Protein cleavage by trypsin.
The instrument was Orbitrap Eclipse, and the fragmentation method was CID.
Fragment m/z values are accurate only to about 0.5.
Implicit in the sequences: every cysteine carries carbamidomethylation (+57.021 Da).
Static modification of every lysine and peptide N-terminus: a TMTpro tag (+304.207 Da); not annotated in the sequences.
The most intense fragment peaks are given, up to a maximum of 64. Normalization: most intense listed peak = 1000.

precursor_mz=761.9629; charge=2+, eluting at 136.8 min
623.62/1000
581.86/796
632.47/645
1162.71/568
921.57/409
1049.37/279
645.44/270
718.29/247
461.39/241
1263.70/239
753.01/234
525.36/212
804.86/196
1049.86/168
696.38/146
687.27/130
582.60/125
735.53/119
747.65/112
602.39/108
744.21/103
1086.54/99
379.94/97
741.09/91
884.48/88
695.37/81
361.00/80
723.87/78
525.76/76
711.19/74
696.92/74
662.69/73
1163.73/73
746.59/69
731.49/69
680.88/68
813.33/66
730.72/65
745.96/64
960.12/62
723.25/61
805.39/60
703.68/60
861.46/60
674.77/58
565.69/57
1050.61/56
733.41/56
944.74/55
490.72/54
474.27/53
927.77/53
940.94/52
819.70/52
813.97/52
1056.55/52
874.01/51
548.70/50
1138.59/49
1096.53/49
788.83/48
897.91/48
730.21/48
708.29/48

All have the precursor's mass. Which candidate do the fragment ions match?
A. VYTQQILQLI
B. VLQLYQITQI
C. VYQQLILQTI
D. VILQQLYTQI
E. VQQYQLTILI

B, VLQLYQITQI. Series b and y, matched ions: 0 for A, 8 for B, 5 for C, 3 for D and 0 for E.

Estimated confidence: confident, 99%
Peak labels: y4 at 474.27, y5 at 602.39, b3 at 645.44, precursor-18^2 at 753.01, y7-17 at 861.46, b5 at 921.57, b6 at 1049.86, b7 at 1162.71, b7 isotope at 1163.73, b8 at 1263.70